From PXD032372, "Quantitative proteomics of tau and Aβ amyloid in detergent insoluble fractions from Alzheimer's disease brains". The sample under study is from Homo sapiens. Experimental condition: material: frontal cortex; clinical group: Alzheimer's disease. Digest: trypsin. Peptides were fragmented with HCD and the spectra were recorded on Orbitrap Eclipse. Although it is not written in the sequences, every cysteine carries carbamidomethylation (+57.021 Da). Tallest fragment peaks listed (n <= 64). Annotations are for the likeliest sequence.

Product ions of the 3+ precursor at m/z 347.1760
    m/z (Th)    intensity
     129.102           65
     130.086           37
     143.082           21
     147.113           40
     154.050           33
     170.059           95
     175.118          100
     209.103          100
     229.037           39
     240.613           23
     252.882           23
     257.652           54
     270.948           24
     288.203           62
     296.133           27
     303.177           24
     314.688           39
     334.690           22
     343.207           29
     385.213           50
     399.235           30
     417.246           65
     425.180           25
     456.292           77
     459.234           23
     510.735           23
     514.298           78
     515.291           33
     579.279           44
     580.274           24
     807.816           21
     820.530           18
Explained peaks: [(175.118, "y1 +R"), (288.203, "y2 +I"), (417.246, "y3 +E"), (514.298, "y4 +P"), (257.652, "y4++"), (209.103, "b2 +AH"), (296.133, "b3 +S"), (425.180, "b4 +E"), (399.235, "y3-H2O")]
Sequences that fit: {"AHSETPEIR": 0.99}
PTMs: none
Chemical formula: C43H70N14O16
Calculated monoisotopic mass: 1038.5094 Da
Matched intensity: 40%
Cleavages seen: 7 of 8
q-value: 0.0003
Species: Homo sapiens
Order not shown by the fragments: A1-H2